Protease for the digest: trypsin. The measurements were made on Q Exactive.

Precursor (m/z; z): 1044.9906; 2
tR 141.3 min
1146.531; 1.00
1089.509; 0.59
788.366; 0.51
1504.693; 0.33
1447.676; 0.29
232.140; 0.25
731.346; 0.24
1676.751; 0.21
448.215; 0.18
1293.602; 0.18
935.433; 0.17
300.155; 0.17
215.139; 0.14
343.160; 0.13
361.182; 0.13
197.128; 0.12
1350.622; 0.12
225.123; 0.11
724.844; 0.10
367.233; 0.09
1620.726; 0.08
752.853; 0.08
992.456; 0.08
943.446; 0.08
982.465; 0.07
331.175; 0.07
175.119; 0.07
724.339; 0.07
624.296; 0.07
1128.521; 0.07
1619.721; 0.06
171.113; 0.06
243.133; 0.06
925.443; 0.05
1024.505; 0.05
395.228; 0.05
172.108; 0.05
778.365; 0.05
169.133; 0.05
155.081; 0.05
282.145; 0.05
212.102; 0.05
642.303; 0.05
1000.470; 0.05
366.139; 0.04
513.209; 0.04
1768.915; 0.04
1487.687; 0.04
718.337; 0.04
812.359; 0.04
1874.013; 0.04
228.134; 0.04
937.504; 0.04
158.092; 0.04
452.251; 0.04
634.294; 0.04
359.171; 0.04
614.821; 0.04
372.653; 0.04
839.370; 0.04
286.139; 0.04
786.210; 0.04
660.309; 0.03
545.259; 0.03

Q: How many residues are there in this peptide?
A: The peptide is 21 residues long.

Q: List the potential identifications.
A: EIGLGDGPGFGPGFGPWSEGR, probability 99%

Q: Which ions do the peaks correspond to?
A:
ion	m/z
int. GP	155.081
y1-17	158.092
int. IG	171.113
y1	175.119
int. GPG	212.102
a2	215.139
b2-18	225.123
int. GLG	228.134
y2	232.140
b2	243.133
b3-18	282.145
int. LGD	286.139
b3	300.155
int. GLGD	343.160
int. GPGF	359.171
y3	361.182
b4-18	395.228
y4	448.215
b5-18	452.251
y10^2	545.259
b7-18	624.296
y5	634.294
b7	642.303
y14^2	724.339
y14^2 isotope	724.844
y6	731.346
y15^2	752.853
b9-18	778.365
y7	788.366
b10-18	925.443
y8	935.433
b10	943.446
b11-18	982.465
y9	992.456
b11	1000.470
y10	1089.509
y11-18	1128.521
y11	1146.531
y12	1293.602
y13	1350.622
y14	1447.676
y15	1504.693
y16	1619.721
y16 isotope	1620.726
y17	1676.751

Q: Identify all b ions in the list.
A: b2, b3, b7, b10 and b11.

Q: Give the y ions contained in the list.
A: y1, y2, y3, y4, y5, y6, y7, y8, y9, y10, y11, y12, y13, y14, y15, y16 and y17.

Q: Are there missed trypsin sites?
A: Missed cleavages: none.

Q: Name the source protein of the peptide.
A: OCIA domain containing 2 (OCIAD2, A0A671YB54), residues 118 to 138.